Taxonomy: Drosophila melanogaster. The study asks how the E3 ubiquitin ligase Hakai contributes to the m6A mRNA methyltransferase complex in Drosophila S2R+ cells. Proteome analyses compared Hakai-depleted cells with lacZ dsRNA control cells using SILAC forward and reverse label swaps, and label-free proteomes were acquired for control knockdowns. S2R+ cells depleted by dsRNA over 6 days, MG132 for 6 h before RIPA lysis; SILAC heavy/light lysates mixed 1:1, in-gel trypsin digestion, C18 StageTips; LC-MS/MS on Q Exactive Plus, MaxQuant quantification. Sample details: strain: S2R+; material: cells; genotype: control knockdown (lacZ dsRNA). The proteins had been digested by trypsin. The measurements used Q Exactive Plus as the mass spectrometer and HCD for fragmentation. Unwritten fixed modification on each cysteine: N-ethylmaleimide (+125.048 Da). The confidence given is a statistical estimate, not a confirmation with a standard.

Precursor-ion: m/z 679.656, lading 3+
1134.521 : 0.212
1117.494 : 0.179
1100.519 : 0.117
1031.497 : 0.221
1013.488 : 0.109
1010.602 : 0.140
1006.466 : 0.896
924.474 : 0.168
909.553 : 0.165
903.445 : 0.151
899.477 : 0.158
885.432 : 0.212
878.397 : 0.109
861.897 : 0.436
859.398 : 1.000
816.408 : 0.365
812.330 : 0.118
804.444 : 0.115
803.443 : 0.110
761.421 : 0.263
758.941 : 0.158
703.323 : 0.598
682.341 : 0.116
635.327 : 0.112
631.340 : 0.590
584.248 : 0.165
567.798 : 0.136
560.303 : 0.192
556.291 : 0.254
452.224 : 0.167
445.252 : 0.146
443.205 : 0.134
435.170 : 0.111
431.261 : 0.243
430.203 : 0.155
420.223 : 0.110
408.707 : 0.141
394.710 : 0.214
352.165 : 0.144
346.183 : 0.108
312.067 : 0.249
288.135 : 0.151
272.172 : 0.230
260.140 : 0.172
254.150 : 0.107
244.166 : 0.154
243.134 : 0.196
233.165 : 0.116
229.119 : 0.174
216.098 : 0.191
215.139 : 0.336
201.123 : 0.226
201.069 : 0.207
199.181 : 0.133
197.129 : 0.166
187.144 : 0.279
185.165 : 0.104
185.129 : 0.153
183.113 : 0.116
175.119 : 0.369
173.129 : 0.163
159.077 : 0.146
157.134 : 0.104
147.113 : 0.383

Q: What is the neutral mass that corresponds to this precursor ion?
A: Neutral mass: 2035.946 Da; formula: (m/z − 1.00728) × 3.

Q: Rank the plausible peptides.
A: SAFHLM[Oxidation]ISQFCAENGLK
Match probability: 99%

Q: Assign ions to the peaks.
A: {"y7": 859.40, "y8": 1006.47, "b6": 703.32, "y6": 631.34, "y1": 147.11, "b7": 816.41, "b5": 556.29, "y4": 431.26, "int. IS": 201.12, "b9": 1031.50, "b8-H2O": 885.43, "y9": 1134.52, "y5": 560.30, "int. SQ": 216.10, "y9-NH3": 1117.49, "b8²⁺": 452.22, "int. IS-CO": 173.13, "y7²⁺": 430.20, "b3-H2O": 288.14, "b8": 903.45, "b2": 159.08, "b6²⁺": 352.17, "b7²⁺": 408.71, "b4": 443.21, "int. IS-H2O": 183.11, "b9-H2O": 1013.49}

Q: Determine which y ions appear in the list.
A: y1, y4, y5, y6, y7, y8 and y9.